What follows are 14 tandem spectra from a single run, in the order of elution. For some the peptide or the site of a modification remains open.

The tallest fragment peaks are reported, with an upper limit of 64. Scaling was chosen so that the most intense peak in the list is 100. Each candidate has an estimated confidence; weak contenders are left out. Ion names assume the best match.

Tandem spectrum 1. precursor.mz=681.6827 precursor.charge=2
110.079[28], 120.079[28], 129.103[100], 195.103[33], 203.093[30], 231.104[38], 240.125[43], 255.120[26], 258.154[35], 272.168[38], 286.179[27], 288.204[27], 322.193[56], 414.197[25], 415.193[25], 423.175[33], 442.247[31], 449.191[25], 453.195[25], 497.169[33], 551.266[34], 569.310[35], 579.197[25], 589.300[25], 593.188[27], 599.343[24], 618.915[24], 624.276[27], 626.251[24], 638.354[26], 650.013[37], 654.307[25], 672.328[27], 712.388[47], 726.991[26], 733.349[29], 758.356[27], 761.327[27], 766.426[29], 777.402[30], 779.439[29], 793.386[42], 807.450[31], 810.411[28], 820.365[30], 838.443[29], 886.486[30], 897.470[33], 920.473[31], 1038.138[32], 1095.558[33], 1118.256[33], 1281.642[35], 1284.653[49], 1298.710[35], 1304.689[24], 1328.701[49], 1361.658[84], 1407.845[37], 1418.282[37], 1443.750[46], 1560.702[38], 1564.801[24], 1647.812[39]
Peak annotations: 1118.26 is b11
Top hit: ACSCCCTHCCCPE (60%)

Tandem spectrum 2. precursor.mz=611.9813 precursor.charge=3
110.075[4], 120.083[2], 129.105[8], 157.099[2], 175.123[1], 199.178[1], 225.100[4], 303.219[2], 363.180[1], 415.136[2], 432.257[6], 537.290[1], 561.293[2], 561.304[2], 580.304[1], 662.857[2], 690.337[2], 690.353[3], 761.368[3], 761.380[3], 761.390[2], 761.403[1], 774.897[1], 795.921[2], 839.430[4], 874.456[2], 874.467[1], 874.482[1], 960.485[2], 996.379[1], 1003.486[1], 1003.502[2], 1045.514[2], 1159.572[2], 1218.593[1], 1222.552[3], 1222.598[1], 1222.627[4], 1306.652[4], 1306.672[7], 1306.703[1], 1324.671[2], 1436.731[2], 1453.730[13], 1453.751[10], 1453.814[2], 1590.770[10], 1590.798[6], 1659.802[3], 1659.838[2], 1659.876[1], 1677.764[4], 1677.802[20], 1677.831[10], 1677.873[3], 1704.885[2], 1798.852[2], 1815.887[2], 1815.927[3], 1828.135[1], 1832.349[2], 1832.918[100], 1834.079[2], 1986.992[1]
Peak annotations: 432.26 is y3 +KRE | 561.30 is y4 +E | 690.34 is y5 +E | 761.38 is y6 +A | 874.47 is y7 +L | 1003.50 is y8 +E | 580.30 is y9^2 +R | 1306.67 is y10 +F | 1453.75 is y11 +F | 1590.80 is y12 +H | 1677.83 is y13 +S | 839.43 is y13^2 | 157.10 is b2 +GV | 960.49 is b8 | 537.29 is b9^2 +L | 1436.73 is y11-17 | 1659.84 is y13-18 | 363.18 is b4-18 | 120.08 is immonium F
Top hit: GVSHFFRELAEEKRE (99%)

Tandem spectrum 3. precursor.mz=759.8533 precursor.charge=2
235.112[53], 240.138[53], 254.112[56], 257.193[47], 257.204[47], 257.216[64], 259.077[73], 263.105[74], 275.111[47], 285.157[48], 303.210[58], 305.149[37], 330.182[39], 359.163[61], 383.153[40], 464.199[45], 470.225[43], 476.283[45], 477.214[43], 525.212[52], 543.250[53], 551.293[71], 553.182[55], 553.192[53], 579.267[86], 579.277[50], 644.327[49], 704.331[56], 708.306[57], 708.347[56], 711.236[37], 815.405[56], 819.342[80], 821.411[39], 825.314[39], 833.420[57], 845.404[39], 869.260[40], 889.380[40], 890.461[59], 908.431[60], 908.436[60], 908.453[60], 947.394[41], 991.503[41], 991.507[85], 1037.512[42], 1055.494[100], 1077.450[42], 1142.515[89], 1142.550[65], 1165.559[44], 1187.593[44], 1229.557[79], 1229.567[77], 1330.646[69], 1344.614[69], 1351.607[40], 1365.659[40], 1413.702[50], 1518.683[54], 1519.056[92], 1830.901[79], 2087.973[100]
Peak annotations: 579.28 is y5 | 821.41 is y7 +IE | 908.44 is y8 +S | 1055.49 is y9 +F | 1142.55 is y10 +S | 1229.57 is y11 +S | 1330.65 is y12 +T | 464.20 is b5 | 1344.61 is b12 | 644.33 is y6-64 | 991.51 is y9-64 | 1037.51 is y9-18 | 359.16 is b4-18
Top hit: STTSSFSIEM(ox)EKVG (99%)

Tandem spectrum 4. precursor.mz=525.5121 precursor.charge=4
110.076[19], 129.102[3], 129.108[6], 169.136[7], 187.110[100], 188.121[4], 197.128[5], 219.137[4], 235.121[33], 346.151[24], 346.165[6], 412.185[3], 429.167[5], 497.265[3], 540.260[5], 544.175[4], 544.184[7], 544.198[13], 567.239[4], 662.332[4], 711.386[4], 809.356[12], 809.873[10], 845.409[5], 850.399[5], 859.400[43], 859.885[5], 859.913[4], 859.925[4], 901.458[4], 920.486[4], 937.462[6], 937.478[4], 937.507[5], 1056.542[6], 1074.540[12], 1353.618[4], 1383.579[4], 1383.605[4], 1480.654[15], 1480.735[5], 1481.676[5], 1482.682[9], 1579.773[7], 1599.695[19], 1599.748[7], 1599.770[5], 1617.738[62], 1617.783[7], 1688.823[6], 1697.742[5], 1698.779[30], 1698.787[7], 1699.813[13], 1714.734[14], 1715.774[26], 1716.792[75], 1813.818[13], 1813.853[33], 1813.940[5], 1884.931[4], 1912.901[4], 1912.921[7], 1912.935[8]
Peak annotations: 187.11 is y2 +PA | 235.12 is b2 +HP | 662.33 is b6 | 937.48 is b8 +KF | 1074.54 is b9 +H | 1617.74 is b14 | 809.36 is b14^2 | 1716.79 is b15 +V | 1813.85 is b16 +P | 1912.92 is b17 +V | 859.93 is y16-17^2 | 346.15 is b3-18 | 1056.54 is b9-18 | 1599.70 is b14-18 | 1698.79 is b15-18 | 850.40 is b15-17^2 | 1884.93 is a17 | 197.13 is int. VP | 412.19 is int. PEGQ
Top hit: HPEGQLKFHPDTDDVPVPA (90%)

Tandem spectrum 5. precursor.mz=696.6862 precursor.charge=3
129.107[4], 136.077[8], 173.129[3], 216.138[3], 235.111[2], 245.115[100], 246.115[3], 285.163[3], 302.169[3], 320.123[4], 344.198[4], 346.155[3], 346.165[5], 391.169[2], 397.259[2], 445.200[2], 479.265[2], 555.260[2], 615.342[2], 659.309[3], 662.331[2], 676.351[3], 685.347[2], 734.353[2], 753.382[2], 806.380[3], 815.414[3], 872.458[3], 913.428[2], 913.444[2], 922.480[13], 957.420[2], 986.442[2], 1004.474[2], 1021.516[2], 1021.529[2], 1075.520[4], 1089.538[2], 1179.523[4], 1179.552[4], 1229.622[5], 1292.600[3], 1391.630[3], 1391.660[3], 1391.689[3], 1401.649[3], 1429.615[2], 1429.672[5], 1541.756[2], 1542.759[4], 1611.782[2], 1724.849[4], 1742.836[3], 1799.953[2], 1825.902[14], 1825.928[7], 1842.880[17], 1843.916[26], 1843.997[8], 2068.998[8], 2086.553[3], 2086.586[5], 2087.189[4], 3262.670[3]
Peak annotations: 245.12 is y2 +PE | 346.17 is y3 +T | 216.14 is b2 +SK | 344.20 is b3 +Q | 659.31 is b6 +SNN | 1021.52 is b9 +KYA | 1179.55 is b11 +AS | 1429.67 is b13 +SY | 1542.76 is b14 +L | 815.41 is b15^2 +S | 1742.84 is b16 +L | 1843.92 is b17 +T | 922.48 is b17^2 | 1004.47 is b9-17 | 1075.52 is b10-17 | 1611.78 is b15-18 | 806.38 is b15-18^2 | 1724.85 is b16-18 | 1825.90 is b17-18 | 913.44 is b17-18^2 | 235.11 is int. YA | 136.08 is immonium Y
Top hit: SKQSNNKYAASSYLSLTPE (99%)

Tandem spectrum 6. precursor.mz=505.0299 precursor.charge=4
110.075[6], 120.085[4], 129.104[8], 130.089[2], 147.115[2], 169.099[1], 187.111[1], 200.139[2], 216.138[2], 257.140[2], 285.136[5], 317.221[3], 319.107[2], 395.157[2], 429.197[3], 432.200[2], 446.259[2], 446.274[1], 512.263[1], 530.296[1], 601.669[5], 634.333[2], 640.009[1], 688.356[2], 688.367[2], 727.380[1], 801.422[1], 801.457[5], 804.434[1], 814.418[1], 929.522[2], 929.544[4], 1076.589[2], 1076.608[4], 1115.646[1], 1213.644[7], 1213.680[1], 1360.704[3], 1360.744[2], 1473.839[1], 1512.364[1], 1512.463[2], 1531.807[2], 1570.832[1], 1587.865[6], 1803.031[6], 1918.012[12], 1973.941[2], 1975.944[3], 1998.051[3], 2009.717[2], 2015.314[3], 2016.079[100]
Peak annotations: 147.12 is y1 +K | 317.22 is y3 +GL | 446.26 is y4 +E | 129.10 is y1-18
Top hit: KMPQKVISALPSYQEGLK (60%); PAVQHTGLLSTPTLPAASQK (15%)
Different peptides fit this precursor.

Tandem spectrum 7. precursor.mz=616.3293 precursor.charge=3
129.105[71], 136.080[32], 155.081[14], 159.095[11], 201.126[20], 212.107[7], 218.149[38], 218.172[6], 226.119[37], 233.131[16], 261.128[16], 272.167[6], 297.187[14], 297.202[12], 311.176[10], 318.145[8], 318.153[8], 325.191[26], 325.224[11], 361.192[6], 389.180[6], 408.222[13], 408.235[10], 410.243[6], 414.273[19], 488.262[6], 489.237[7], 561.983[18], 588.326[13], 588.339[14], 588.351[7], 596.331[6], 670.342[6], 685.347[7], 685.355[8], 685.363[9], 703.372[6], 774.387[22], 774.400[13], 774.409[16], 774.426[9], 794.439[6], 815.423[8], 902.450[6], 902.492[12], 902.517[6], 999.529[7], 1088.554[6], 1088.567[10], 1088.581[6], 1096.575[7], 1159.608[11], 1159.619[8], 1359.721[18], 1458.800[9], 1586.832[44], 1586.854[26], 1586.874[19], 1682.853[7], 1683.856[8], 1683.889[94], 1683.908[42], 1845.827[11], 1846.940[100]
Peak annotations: 218.15 is y2 +KA | 414.27 is y4 +PV | 588.34 is y6 +SS | 703.37 is y7 +D | 774.40 is y8 +A | 902.49 is y9 +K | 1088.57 is y10 +W | 1159.61 is y11 +A | 1359.72 is y13 +TV | 1458.80 is y14 +V | 1586.85 is y16 +GA | 1683.91 is y17 +P | 261.13 is b2 +YP | 318.15 is b3 +G | 389.18 is b4 +A | 815.42 is b16^2 | 201.13 is y2-17 | 685.36 is y7-18 | 233.13 is a2 | 226.12 is int. PGA | 325.22 is int. PVK
Top hit: YPGAVTVAWKADSSPVKA (99%)

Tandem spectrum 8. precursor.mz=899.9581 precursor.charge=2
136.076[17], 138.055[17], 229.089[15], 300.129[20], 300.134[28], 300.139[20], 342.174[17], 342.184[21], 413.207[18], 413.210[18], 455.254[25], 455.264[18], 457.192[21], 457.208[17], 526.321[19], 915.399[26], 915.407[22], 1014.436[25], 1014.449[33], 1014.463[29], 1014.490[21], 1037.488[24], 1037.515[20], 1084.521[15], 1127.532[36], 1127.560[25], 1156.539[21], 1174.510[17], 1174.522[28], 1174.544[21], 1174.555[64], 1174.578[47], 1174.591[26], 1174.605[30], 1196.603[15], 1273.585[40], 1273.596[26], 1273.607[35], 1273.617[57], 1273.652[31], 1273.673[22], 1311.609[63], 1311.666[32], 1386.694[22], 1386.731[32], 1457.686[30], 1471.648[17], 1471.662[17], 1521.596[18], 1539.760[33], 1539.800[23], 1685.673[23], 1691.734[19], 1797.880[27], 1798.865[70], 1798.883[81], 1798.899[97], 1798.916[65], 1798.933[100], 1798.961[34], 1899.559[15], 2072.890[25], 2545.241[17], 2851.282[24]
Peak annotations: 1037.49 is y8 | 1174.54 is y9 +H | 1273.62 is y10 +V | 1386.69 is y11 +I | 342.17 is b3 +INN | 413.21 is b4 +A | 1196.60 is b10 | 1311.67 is b11 +D | 1539.76 is b13 +LD | 1156.54 is y9-18 | 1798.90 is parent | 136.08 is immonium Y
Top hit: INNAIVHYRDDLDLQ (90%)

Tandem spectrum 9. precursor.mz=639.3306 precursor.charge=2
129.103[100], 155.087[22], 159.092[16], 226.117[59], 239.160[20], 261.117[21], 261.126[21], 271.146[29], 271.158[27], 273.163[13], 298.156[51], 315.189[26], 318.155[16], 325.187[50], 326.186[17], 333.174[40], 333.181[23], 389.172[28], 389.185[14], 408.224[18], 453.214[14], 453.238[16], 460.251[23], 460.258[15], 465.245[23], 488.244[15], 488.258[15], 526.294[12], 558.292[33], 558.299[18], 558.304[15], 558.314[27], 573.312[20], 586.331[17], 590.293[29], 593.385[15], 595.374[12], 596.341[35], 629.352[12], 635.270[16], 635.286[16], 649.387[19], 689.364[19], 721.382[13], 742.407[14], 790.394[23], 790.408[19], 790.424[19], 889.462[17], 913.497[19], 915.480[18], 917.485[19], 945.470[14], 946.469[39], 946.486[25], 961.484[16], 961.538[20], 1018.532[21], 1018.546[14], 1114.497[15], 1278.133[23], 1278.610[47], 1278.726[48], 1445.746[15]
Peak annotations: 333.17 is y3 +KAD | 590.29 is y5 +AW | 689.36 is y6 +V | 790.41 is y7 +T | 889.46 is y8 +V | 261.13 is b2 +YP | 389.19 is b4 +GA | 488.24 is b5 +V | 945.47 is b9 | 460.26 is a5 | 917.49 is a9 | 159.09 is immonium W
Top hit: YPGAVTVAWKAD (90%)

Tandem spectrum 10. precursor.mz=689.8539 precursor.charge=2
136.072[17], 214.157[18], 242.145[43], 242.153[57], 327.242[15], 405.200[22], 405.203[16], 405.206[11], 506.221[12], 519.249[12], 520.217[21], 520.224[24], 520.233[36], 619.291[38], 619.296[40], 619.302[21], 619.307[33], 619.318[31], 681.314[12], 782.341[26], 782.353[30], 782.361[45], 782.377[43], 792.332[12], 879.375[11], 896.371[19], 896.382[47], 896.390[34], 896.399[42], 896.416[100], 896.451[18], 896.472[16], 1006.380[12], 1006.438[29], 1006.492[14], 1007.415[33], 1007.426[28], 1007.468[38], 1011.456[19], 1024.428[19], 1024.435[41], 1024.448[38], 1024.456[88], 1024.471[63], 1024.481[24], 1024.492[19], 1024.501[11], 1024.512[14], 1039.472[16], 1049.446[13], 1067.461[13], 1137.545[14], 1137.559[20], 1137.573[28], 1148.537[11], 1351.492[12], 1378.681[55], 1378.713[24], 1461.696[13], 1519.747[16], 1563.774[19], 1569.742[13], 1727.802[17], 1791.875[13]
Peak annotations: 405.21 is y3 +RTE | 520.23 is y4 +D | 619.31 is y5 +V | 782.36 is y6 +Y | 896.42 is y7 +N | 1024.47 is y8 +Q | 1137.56 is y9 +L | 242.15 is b3 +AGL | 879.38 is y7-17 | 1007.43 is y8-17 | 214.16 is a3
Top hit: AGLLQNYVDRTE (99%)

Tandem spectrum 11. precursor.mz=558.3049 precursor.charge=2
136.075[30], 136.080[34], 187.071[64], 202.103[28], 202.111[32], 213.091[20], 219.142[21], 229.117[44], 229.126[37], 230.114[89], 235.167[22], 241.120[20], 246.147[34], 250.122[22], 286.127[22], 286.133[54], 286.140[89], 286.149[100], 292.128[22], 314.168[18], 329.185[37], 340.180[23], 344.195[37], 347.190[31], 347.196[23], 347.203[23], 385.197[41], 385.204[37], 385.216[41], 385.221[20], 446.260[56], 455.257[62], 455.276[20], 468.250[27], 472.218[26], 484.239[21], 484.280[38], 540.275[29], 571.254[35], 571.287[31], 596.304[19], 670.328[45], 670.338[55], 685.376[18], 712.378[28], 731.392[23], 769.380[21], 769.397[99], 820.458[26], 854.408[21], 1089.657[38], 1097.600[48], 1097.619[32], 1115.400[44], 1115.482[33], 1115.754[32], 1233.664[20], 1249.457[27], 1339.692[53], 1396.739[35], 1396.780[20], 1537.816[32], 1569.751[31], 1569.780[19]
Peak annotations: 246.15 is y2 +QV | 347.19 is y3 +T | 446.26 is y4 +V | 731.39 is y7 +DAV | 187.07 is b2 +GE | 286.14 is b3 +V | 385.20 is b4 +V | 670.34 is b7 +DAV | 769.40 is b8 +V | 229.12 is y2-17 | 329.19 is y3-18 | 314.17 is int. VVD
Top hit: GEVVDAVVTQV (99%)

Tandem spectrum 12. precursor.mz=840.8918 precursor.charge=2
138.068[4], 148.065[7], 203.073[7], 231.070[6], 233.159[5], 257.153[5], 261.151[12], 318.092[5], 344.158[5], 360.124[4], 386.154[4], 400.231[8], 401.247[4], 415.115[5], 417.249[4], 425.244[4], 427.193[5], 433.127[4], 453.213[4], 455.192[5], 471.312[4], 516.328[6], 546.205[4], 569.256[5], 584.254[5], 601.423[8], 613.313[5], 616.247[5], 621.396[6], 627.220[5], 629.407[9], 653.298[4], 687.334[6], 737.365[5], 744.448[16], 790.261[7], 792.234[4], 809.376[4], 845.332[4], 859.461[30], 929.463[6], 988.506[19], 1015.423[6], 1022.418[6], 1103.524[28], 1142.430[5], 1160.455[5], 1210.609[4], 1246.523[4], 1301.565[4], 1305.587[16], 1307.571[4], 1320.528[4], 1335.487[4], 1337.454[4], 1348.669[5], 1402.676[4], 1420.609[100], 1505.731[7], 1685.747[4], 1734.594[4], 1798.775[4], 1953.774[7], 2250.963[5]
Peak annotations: 516.33 is b4 | 629.41 is b5 +L | 744.45 is b6 +D | 859.46 is b7 +D | 988.51 is b8 +E | 1103.52 is b9 +D | 1305.59 is b11 +SD | 653.30 is b11^2 | 1420.61 is b12 +D | 400.23 is b3-17 | 233.16 is a2 | 318.09 is int. DSD
Top hit: FLRVLDDEDSDDLE (98%)

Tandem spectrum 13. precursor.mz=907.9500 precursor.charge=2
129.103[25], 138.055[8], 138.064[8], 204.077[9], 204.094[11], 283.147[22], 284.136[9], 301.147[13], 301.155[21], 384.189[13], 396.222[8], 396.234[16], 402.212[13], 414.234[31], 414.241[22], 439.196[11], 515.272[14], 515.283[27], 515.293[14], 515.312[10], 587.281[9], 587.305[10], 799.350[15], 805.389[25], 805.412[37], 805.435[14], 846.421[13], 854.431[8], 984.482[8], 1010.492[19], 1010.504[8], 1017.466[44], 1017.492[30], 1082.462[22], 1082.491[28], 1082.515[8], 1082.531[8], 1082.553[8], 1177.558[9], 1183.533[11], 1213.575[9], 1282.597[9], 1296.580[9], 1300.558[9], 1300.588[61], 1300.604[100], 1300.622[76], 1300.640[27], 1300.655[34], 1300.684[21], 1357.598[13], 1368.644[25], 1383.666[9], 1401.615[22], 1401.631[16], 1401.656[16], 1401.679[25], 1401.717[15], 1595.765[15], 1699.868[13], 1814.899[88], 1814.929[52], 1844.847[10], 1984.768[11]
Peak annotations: 805.41 is y7 | 1017.49 is y9 +PD | 1300.62 is y11 +PW | 1401.66 is y12 +T | 1699.87 is y15 +GKI | 301.15 is b3 +DGK | 414.23 is b4 +I | 515.28 is b5 +T | 1010.49 is b9 | 1368.64 is b12 +SRD | 1282.60 is y11-18 | 1383.67 is y12-18 | 396.22 is b4-18 | 846.42 is b15-18^2 | 1814.90 is parent
Top hit: DGKITPWPDSRDLDLS (90%)

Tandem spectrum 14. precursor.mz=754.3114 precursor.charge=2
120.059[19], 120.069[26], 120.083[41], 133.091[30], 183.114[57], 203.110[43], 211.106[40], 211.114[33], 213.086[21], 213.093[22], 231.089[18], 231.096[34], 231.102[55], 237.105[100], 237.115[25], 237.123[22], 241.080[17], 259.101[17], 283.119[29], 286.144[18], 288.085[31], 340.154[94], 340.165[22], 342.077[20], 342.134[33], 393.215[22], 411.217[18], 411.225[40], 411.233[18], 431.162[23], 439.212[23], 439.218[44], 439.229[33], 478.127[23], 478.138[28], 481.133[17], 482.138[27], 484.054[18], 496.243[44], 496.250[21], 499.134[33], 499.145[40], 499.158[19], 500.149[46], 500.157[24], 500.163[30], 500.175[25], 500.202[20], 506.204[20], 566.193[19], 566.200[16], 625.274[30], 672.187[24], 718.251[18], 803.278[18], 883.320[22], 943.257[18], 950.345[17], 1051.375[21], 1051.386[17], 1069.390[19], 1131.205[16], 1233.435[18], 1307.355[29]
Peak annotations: 506.20 is y5 | 883.32 is y8 +FDD | 1069.39 is y10 +GE | 211.11 is b2 +(pyro)-QV | 340.15 is b3 +E | 439.22 is b4 +V | 496.24 is b5 +G | 625.27 is b6 +E | 231.10 is y2-18 | 718.25 is y7-18 | 1051.39 is y10-18 | 183.11 is a2 | 120.08 is immonium F
Top hit: (pyro)-QVEVGEFDDGAEET (90%)

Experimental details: Sample species: Homo sapiens. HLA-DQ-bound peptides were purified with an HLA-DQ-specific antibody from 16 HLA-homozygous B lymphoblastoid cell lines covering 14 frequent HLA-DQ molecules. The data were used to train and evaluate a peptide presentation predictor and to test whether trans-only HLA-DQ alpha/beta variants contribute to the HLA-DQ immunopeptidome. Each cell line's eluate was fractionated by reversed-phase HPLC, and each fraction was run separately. Sample details: run type: fraction series; strain: IHW09084; material: HLA-homozygous B lymphoblastoid cells; medium: RPMI with 15% fetal bovine serum and sodium pyruvate; extract: HLA-DQ-bound peptides (SPVL3 antibody affinity eluate); fraction: RP-HPLC fraction 21. These are peptides measured without any protease digest. MS used: TripleTOF 5600.